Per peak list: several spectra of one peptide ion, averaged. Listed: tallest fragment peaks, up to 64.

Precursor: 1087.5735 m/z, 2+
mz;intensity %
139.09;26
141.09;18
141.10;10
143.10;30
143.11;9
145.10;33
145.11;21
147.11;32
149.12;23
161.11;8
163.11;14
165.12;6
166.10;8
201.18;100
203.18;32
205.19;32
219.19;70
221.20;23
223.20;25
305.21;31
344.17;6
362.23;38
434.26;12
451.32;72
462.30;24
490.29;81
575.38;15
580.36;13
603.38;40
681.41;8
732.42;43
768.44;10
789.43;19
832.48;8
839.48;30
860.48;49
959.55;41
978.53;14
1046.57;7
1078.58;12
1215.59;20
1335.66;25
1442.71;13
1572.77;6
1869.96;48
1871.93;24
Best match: (itraq8)-GQIEGAVSSSDASTEK(itraq8)
Posterior probability: 0.99
Mods: an iTRAQ 8-plex tag on the N-terminus and an iTRAQ 8-plex tag on K16
Elemental formula: C76[13C]14H152N24[15N]2O35
Share of listed intensity explained: 49%
Backbone bonds with an ion: 13 of 15
From protein: Ribose-5-phosphate isomerase A (rpiA, P0A7Z0)
Residues: 44-59
Taxon: Escherichia coli
Ion assignments: 451.32 = y1 | 580.36 = y2 | 681.41 = y3 | 768.44 = y4 | 839.48 = y5 | 1215.59 = y9 | 1442.71 = y12 | 362.23 = b1 | 490.29 = b2 | 603.38 = b3 | 732.42 = b4 | 789.43 = b5 | 860.48 = b6 | 959.55 = b7 | 1046.57 = b8 | 1335.66 = b11 | 462.30 = a2 | 575.38 = a3 | 832.48 = a6 | 1078.58 = precursor-H2O^2 | 305.21 = cleaved tag

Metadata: The specimen is from Escherichia coli. Fragmentation mode: HCD.